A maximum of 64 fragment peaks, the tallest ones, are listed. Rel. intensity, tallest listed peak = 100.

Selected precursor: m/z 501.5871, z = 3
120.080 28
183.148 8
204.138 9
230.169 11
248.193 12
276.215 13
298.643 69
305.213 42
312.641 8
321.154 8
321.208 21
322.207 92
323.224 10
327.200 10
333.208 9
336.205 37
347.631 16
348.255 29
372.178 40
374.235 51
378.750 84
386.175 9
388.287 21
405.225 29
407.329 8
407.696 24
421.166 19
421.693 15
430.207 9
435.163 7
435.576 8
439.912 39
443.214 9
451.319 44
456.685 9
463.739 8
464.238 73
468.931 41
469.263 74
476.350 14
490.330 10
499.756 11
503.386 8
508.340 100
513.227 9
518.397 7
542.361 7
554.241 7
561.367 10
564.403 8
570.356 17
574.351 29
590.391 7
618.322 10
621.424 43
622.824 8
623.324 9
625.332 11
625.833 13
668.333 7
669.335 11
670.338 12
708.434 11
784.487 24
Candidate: no confident match

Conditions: Sample details: fraction: 1. Digest: trypsin. Acquired with HCD fragmentation.